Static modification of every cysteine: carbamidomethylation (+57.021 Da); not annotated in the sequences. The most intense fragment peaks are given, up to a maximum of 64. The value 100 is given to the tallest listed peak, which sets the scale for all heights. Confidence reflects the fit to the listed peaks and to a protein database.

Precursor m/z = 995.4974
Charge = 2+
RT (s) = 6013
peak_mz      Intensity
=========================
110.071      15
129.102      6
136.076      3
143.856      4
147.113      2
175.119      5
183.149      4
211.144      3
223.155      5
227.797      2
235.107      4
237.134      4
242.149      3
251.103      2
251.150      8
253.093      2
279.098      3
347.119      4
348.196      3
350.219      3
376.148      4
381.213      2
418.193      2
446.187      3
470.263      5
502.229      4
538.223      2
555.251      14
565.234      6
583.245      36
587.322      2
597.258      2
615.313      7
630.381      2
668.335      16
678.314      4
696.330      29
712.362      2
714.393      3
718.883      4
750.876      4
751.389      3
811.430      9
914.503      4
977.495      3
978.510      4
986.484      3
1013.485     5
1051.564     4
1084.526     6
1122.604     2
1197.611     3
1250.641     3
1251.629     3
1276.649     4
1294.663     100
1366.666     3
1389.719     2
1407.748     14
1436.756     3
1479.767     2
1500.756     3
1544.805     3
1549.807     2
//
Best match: SSGDVHLPIASDVSTFTTR (99%)
Molecular formula: C85H136N24O31
Taxon: Mus musculus
Precursor neutral mass: 1988.980 Da
Residues the ladder does not order: S1-D4, S11-D12, S14-T18
Fragment assignments:
ion	m/z
immonium H	110.071
y1	175.119
internal-LP-CO	183.149
internal-LP	211.144
internal-HL-CO	223.155
internal-VH	237.134
internal-HL	251.150
b4	347.119
internal-VHL	350.219
a5	418.193
b5	446.187
a6	555.251
b6-H2O	565.234
b6	583.245
a7	668.335
b7-H2O	678.314
b7	696.330
y6	712.362
y7	811.430
b10	977.495
prec-H2O 2+	986.484
y9	1013.485
y10	1084.526
y11	1197.611
y12-H2O	1276.649
y12	1294.663
y13	1407.748
y14	1544.805

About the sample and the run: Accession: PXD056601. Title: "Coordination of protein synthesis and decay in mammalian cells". Sample: Mus musculus. Digestion: trypsin. The instrument in this experiment was Orbitrap Exploris 480; ions were fragmented by HCD.